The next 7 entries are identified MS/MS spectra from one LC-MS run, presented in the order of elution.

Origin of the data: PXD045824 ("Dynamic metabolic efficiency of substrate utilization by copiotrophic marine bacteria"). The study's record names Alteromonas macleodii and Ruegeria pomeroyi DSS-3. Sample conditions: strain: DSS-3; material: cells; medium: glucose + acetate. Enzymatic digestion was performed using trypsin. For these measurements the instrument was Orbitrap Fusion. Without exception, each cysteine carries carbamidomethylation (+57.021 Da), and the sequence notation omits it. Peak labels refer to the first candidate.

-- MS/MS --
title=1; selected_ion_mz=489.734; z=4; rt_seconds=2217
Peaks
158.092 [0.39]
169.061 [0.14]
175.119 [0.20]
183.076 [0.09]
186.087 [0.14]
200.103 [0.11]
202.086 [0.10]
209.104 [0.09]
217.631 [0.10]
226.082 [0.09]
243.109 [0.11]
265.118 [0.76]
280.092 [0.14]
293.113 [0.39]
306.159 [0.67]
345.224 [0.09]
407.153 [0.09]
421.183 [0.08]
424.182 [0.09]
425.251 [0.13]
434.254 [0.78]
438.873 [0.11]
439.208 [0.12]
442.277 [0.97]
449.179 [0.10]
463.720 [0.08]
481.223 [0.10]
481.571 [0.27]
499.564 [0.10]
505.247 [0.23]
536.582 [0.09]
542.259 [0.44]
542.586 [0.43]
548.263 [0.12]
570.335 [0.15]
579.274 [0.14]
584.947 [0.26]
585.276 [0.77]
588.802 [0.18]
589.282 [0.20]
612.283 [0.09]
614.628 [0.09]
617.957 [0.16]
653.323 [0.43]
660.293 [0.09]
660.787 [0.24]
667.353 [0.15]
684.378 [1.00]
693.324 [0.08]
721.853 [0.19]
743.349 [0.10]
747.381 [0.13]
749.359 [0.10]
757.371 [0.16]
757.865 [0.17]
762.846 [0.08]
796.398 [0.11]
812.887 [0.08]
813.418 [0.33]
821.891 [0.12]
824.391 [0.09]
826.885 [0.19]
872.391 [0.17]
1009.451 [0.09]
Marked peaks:
434.254  y3
217.631  y3^2
747.381  y6
588.802  y9^2
653.323  y10^2
721.853  y11^2
481.571  y11^3
757.371  y12^2
505.247  y12^3
821.891  y13^2
548.263  y13^3
614.628  y15^3
186.087  b2
812.887  y13-18^2
169.061  b2-17
158.092  a2
Proposed sequence: NAQEAHECIRPTDMRK
Posterior probability: 99%
Elemental formula: C78H130N28O27S2 | Monoisotopic mass: 1954.9102 Da | Taxon: Ruegeria pomeroyi | Order taken from the database: C8-R10, P11-D13, M14-K16
Looks chimeric with: YENQPGIR, charge 2, m/z 488.75; its peaks: y1 175.119, b2 293.113, y3 345.224, b3 407.153, y4 442.277, y5 570.335, y6 684.378, y7 813.418

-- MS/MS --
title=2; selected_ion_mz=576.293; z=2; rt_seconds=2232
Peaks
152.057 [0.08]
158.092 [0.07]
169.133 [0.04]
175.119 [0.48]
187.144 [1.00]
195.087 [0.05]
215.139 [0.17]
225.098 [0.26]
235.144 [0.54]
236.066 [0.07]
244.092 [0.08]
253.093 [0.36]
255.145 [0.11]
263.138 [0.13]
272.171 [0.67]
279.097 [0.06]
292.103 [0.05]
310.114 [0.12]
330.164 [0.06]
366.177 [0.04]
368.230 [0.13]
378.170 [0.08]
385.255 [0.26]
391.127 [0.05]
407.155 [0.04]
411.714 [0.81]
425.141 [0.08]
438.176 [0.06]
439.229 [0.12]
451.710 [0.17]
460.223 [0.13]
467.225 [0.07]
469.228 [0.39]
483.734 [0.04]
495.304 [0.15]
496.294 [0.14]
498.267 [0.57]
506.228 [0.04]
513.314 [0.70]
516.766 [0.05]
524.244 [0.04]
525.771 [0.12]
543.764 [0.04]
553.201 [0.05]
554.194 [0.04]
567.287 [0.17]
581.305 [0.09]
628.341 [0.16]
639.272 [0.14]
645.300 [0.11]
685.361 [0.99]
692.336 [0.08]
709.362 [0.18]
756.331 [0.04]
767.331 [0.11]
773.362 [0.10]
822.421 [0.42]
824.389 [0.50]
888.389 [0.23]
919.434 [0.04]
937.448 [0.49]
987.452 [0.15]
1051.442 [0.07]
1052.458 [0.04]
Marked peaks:
175.119  y1
385.255  y3
513.314  y4
628.341  y5
685.361  y6
822.421  y7
411.714  y7^2
937.448  y8
469.228  y8^2
525.771  y9^2
215.139  b2
330.164  b3
467.225  b4
524.244  b5
639.272  b6
767.331  b7
158.092  y1-17
368.230  y3-17
495.304  y4-18
919.434  y8-18
460.223  y8-18^2
516.766  y9-18^2
187.144  a2
439.229  a4
567.287  parent-18^2
195.087  internal-HG
225.098  internal-DH-28
244.092  internal-DQ
253.093  internal-DH
310.114  internal-DHG
366.177  internal-LDH
425.141  internal-DHGD
438.176  internal-HGDQ
Proposed sequence: TLDHGDQPLR
Posterior probability: 99%
Elemental formula: C48H78N16O17 | Monoisotopic mass: 1150.5731 Da | Taxon: Ruegeria pomeroyi | Order taken from the database: P8-L9

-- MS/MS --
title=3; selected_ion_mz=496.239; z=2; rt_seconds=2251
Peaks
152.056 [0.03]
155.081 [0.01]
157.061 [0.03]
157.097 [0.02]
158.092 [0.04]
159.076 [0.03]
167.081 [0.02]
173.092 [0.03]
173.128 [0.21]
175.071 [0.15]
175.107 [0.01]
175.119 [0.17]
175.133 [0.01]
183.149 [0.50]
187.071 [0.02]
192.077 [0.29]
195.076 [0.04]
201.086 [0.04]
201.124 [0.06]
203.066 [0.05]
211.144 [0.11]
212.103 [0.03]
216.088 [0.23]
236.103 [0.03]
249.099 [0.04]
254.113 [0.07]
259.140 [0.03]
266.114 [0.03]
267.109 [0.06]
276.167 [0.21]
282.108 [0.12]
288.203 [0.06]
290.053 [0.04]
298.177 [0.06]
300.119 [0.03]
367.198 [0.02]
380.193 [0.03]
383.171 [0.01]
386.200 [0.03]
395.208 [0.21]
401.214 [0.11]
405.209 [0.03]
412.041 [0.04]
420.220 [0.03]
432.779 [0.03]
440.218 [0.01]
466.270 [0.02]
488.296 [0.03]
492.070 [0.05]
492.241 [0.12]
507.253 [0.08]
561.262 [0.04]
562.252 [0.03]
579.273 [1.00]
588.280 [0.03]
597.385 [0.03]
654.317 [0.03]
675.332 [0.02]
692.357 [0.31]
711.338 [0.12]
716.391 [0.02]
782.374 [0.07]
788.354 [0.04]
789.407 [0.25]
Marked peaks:
175.119  y1
276.167  y2
405.209  y3
492.241  y4
579.273  y5
692.357  y6
789.407  y7
395.208  y7^2
203.066  b2
300.119  b3
158.092  y1-17
259.140  y2-17
561.262  y5-18
562.252  y5-17
675.332  y6-17
386.200  y7-18^2
282.108  b3-18
175.071  a2
173.128  internal-IS-28
183.149  internal-PI-28
201.124  internal-IS
211.144  internal-PI
298.177  internal-SPI
Proposed sequence: DSPISSETR
Posterior probability: 99%
Elemental formula: C39H66N12O18 | Monoisotopic mass: 990.4618 Da | Taxon: Ruegeria pomeroyi | Order taken from the database: D1-S2

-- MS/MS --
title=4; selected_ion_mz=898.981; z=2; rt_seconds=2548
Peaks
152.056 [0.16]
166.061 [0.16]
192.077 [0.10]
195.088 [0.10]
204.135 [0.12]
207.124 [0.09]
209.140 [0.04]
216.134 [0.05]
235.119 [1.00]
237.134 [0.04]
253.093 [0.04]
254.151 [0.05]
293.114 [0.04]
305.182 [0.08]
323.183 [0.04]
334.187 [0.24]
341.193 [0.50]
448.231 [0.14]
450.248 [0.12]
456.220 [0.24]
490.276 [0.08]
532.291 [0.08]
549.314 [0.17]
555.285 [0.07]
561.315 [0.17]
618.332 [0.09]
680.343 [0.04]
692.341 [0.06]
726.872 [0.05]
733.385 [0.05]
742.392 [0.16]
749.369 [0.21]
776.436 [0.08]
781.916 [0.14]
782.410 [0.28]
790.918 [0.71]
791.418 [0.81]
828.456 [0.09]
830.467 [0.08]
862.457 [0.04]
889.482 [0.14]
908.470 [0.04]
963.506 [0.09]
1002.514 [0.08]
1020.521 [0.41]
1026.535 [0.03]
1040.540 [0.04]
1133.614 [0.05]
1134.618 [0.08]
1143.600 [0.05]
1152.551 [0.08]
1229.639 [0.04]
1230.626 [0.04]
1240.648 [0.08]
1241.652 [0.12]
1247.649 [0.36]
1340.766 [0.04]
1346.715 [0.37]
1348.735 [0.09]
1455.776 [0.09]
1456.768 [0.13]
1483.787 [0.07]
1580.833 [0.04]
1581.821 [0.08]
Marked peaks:
204.135  y2
341.193  y3
456.220  y4
555.285  y5
692.341  y6
749.369  y7
862.457  y8
963.506  y9
1020.521  y10
1133.614  y11
1247.649  y12
1346.715  y13
1483.787  y14
742.392  y14^2
1580.833  y15
790.918  y15^2
216.134  b2
450.248  b4
549.314  b5
776.436  b7
1241.652  b12
1340.766  b13
1455.776  b14
323.183  y3-18
1002.514  y10-18
1229.639  y12-18
1230.626  y12-17
733.385  y14-18^2
781.916  y15-18^2
782.410  y15-17^2
532.291  b5-17
889.482  parent-18^2
195.088  internal-GH
207.124  internal-PH-28
209.140  internal-HV-28
235.119  internal-PH
237.134  internal-HV
253.093  internal-DH
334.187  internal-PHV
448.231  internal-PHVN
561.315  internal-PHVNI
618.332  internal-PHVNIG
791.418  y15^2 iso1
1134.618  y11 iso1
1456.768  b14 iso1
Proposed sequence: SKPHVNIGTIGHVDHGK at M+1
Posterior probability: 90%
Elemental formula: C78H126N26O23 | Monoisotopic mass: 1794.9489 Da | Order taken from the database: S1-K2, G16-K17

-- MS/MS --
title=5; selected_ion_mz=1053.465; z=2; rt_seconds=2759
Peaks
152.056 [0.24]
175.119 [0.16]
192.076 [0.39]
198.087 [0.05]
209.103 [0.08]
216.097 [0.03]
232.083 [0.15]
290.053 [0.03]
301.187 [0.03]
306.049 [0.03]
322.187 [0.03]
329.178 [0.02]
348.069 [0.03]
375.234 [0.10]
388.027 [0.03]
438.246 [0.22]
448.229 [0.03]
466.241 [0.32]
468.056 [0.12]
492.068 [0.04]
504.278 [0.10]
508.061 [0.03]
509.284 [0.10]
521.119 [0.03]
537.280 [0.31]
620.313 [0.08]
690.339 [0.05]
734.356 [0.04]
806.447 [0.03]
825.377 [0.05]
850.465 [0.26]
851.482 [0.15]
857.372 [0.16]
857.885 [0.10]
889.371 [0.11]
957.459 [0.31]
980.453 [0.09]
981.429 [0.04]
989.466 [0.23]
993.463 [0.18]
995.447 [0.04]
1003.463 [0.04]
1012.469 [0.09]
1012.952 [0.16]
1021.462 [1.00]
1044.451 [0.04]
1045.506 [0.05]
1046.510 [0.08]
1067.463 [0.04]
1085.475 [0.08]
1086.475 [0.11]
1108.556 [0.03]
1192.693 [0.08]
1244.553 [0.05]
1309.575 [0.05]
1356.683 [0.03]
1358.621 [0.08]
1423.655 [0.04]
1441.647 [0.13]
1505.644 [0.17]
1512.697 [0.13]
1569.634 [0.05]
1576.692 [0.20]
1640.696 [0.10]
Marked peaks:
175.119  y1
375.234  y3
504.278  y4
690.339  y6
1021.462  y9
1569.634  y14
1640.696  y15
889.371  y16^2
981.429  y18^2
216.097  b3
329.178  b4
466.241  b5
537.280  b6
1085.475  b11
957.459  y9-64
1003.463  y9-18
1358.621  y13-64
1505.644  y14-64
1576.692  y15-64
857.372  y16-64^2
198.087  b3-18
448.229  b5-18
620.313  b7-64
734.356  b8-64
1067.463  b11-18
301.187  a4
438.246  a5
509.284  a6
1044.451  parent-18^2
322.187  internal-ALH
Proposed sequence: GSALHAM[Oxidation]NGTEPSM[Oxidation]GEESIR
Posterior probability: 99%
Elemental formula: C83H136N26O34S2 | Monoisotopic mass: 2104.9154 Da | Taxon: Ruegeria pomeroyi | Order taken from the database: G1-S2, M7-E11, P12-M14, G15-E16, S18-I19

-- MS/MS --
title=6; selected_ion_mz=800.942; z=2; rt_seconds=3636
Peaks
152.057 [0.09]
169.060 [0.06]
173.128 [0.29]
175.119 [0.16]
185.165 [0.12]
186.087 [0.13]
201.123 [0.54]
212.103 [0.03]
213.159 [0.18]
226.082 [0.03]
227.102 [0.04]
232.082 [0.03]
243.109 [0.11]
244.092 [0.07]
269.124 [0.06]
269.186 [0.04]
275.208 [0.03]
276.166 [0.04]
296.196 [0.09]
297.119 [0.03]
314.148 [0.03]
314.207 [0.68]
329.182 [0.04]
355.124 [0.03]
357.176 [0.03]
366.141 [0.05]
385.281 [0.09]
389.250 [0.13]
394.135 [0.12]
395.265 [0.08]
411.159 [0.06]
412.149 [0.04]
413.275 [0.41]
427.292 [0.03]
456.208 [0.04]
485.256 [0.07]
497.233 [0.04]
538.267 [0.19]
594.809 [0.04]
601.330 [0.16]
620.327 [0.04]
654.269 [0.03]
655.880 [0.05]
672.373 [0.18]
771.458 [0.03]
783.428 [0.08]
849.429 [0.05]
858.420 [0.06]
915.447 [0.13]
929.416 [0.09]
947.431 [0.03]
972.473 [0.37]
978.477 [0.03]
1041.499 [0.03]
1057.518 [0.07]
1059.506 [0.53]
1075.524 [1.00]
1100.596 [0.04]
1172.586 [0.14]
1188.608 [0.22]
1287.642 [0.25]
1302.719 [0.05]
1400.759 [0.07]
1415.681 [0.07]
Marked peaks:
275.208  y2
620.327  y5
849.429  y7
978.477  y8
1075.524  y9
538.267  y9^2
1188.608  y10
594.809  y10^2
1400.759  y12
201.123  b2
314.207  b3
413.275  b4
1057.518  y9-18
296.196  b3-18
395.265  b4-18
173.128  a2
385.281  a4
185.165  internal-VI-28
213.159  internal-VI
227.102  internal-PE
456.208  internal-PETQ
Proposed sequence: TVIVIPETQSEEKK
Posterior probability: 99%
Elemental formula: C70H121N17O25 | Monoisotopic mass: 1599.8720 Da | Taxon: Ruegeria pomeroyi | Order taken from the database: T1-V2, T8-Q9, S10-E12

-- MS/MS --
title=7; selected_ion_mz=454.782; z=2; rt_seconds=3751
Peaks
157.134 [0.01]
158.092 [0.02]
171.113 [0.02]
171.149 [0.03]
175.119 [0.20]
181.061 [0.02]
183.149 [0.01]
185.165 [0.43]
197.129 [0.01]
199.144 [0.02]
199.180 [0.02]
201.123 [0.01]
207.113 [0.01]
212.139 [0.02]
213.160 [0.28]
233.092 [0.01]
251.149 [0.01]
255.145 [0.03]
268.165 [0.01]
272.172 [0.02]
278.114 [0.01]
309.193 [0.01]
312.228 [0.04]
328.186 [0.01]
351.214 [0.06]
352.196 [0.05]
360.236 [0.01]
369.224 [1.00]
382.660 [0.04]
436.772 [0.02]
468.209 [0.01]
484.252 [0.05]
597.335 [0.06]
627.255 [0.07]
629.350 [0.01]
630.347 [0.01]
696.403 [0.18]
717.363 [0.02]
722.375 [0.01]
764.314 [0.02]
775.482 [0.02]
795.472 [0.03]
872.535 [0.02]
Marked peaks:
175.119  y1
272.172  y2
369.224  y3
484.252  y4
597.335  y5
696.403  y6
795.472  y7
213.160  b2
312.228  b3
158.092  y1-17
255.145  y2-17
351.214  y3-18
352.196  y3-17
185.165  a2
171.149  internal-VV-28
199.144  internal-VV
328.186  internal-VID
Proposed sequence: IVVIDPPR
Posterior probability: 99%
Elemental formula: C42H73N11O11 | Monoisotopic mass: 907.5491 Da | Taxon: Ruegeria pomeroyi | Order taken from the database: none